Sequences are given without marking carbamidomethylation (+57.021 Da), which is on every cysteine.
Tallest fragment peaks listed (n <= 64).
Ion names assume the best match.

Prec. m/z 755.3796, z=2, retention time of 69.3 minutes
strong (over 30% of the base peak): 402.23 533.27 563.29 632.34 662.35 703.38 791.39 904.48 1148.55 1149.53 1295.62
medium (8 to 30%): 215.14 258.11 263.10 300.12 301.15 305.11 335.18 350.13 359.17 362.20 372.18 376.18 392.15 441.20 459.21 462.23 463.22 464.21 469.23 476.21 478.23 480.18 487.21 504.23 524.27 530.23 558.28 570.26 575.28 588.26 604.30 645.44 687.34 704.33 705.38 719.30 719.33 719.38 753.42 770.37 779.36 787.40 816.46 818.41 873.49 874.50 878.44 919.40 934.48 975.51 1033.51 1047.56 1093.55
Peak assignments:
mz,ion
215.14,b(2)
335.18,y(3)
464.21,y(4)
563.29,y(5)
588.26,b(5)-18
662.35,y(6)
791.39,y(7)
904.48,y(8)
1033.51,y(9)
1148.55,y(10)
1295.62,y(11)
Candidates, best first:
  TLFN(+0.98)ELEVVEGMK: secure
Modified residues: deamidation on N4
Share of listed intensity explained: 30%
Bond coverage: 9 of 12
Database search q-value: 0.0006
Precursor neutral mass: 1508.745 Da

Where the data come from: The sample was obtained from Arabidopsis thaliana. Sample details: extract: IgG bead affinity purification, in-gel tryptic digest. The proteins had been digested by trypsin. The mass spectrometer was maXis.